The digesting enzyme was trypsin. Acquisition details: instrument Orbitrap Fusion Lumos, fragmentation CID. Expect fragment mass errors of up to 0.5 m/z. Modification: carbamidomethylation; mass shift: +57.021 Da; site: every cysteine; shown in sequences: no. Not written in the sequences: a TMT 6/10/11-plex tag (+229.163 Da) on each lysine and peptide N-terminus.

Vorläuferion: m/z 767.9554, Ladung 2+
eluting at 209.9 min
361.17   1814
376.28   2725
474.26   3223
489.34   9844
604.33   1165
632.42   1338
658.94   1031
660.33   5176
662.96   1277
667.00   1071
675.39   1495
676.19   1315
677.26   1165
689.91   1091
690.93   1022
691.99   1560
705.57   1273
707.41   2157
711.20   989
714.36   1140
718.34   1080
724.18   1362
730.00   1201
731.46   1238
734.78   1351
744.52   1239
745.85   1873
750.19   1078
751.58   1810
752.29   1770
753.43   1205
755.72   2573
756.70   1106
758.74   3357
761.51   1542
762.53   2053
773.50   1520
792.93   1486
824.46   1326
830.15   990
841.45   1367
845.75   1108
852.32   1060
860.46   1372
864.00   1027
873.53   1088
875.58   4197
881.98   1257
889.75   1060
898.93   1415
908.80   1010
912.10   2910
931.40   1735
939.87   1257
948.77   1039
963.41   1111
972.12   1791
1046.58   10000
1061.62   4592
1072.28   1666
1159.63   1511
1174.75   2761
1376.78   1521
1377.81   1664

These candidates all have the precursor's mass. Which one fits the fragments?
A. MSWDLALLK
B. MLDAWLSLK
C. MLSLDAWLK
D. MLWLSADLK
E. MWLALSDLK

D

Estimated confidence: 0.99
Annotation:
ion	m/z
b1	361.17
y1	376.28
b2	474.26
y2	489.34
y3	604.33
a3	632.42
b3	660.33
y4	675.39
precursor-H2O 2+	758.74
y5	762.53
b4	773.50
b5	860.46
y6	875.58
b6	931.40
b7	1046.58
y7	1061.62
b8	1159.63
y8	1174.75